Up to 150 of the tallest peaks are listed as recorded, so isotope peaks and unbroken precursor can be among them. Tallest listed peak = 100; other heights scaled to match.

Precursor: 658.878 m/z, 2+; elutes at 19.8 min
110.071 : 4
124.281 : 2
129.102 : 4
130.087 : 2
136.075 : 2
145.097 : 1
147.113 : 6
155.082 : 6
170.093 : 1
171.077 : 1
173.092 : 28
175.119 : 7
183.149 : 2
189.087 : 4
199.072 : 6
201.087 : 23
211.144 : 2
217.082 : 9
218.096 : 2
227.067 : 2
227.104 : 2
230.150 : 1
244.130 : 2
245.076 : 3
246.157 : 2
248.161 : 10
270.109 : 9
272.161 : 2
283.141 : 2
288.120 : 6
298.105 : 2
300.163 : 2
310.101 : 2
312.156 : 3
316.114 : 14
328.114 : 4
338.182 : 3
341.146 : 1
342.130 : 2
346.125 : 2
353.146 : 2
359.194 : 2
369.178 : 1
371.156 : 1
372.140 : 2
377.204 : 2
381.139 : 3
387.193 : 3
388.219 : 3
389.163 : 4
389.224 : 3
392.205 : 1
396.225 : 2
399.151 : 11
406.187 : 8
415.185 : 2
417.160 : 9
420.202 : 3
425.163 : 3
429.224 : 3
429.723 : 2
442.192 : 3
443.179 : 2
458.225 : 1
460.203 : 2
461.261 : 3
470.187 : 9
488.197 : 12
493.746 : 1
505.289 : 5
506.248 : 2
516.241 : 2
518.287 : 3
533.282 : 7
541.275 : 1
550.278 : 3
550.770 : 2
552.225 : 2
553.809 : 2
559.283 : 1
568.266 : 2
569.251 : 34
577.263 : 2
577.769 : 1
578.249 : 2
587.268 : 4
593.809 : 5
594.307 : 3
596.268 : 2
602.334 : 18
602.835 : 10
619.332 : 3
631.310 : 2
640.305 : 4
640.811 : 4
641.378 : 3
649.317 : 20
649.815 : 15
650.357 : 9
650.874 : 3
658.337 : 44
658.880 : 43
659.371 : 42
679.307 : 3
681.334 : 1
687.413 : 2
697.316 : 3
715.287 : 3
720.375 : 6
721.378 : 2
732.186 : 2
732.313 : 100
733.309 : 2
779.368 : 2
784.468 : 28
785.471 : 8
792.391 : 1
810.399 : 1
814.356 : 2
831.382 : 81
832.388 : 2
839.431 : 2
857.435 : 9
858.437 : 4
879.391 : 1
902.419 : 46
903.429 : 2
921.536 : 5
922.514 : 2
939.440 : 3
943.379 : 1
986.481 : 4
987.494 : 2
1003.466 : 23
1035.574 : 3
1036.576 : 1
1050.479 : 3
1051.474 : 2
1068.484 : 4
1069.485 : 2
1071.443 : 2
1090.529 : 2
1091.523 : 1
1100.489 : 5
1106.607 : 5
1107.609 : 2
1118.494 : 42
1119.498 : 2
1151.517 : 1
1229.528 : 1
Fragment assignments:
110.071 → imm. H
175.119 → y1
183.149 → a2
211.144 → b2
396.225 → b4
505.289 → a5
518.287 → y9^2
533.282 → b5
553.809 → y10^2
602.334 → y11^2
602.835 → y11^2 isotope
650.357 → precursor-NH3^2
658.880 → precursor^2
687.413 → y6
784.468 → y7
785.471 → y7 isotope
921.536 → y8
1035.574 → y9
1036.576 → y9 isotope
1106.607 → y10
1107.609 → y10 isotope
Proposed peptides:
  LPANHPLLTGQR - 0.90
Share of listed intensity explained: 16%
Bonds covered: 7 of 11
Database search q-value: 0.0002
Order not shown by the fragments: L7-Q11
Probable co-eluting peptide: ESLEHTLEETK (2+, m/z 658.33): y1 147.113, b2 217.082, y2 248.161, y3 377.204, y4 506.248, b5 596.268, y5 619.332, b6 697.316, y6 720.375, b7 810.399, y7 857.435, b8 939.440, y8 986.481, b9 1068.484

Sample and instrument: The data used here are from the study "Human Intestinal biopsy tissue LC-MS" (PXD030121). The sample was taken from Homo sapiens. The sample: material: colon biopsy tissue; clinical group: severe ulcerative colitis; treatment: none (no infliximab history). Peptides were generated by digestion with trypsin. How were the spectra acquired? On Orbitrap Exploris 480, using HCD.